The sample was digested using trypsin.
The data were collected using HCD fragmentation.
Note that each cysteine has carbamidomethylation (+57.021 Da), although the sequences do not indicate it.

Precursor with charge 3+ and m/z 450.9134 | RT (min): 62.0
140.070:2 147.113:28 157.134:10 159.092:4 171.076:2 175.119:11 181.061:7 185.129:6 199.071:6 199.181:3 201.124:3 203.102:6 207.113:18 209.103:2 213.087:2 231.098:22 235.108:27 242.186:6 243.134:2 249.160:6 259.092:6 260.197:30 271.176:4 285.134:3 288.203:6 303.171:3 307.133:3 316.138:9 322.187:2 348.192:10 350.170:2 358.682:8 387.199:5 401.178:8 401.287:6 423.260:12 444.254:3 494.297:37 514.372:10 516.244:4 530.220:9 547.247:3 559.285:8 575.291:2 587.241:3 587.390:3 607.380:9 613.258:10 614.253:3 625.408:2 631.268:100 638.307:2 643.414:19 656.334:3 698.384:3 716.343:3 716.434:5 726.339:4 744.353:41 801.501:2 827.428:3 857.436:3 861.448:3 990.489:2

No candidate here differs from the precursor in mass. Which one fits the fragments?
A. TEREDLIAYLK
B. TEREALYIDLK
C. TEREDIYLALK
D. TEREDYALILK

TEREDLIAYLK, listed as A. b and y ions that find a matching peak: 12 for A, 5 for B, 9 for C and 7 for D.

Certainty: confident, 99%
Peak identities: y1 147.113, internal-IA-CO 157.134, internal-IA 185.129, a2 203.102, internal-AY-CO 207.113, b2-H2O 213.087, b2 231.098, internal-AY 235.108, y2-H2O 242.186, y2 260.197, b5-H2O(2+) 307.133, b5(2+) 316.138, internal-IAY 348.192, b3 387.199, internal-RED 401.178, y3 423.260, y4 494.297, b4 516.244, internal-ERED 530.220, y5 607.380, b5-H2O 613.258, b5 631.268, b6-H2O 726.339, b6 744.353, b7 857.436